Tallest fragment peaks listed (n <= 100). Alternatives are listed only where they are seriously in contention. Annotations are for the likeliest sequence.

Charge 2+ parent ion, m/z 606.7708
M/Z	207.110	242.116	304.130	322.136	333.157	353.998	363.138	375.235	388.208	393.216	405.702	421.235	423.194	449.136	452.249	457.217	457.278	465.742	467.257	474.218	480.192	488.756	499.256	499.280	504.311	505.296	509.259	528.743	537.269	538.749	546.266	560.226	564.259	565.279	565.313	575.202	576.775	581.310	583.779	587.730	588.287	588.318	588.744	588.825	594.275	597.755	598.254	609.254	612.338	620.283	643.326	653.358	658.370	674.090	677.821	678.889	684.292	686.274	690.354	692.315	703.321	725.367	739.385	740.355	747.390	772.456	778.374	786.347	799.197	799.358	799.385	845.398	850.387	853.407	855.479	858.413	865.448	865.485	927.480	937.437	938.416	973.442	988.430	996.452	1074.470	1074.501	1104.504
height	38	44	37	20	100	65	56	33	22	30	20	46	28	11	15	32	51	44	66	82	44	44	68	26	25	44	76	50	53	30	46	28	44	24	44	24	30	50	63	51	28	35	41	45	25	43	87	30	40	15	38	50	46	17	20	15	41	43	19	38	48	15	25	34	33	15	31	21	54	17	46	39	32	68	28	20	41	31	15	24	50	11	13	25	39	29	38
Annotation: 598.25 [precursor-NH3 2+] | 858.41 [y7]
Interpretation: (-17.03)-QNELFHNGDR (weak, 60%)
Precursor neutral mass: 1211.527 Da

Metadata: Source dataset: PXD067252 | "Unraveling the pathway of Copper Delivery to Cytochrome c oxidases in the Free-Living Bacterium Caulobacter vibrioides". The sample comes from Caulobacter vibrioides NA1000. Conditions of this sample: strain: NA1000; material: whole cells. Proteins were digested with trypsin. MS used: timsTOF Pro.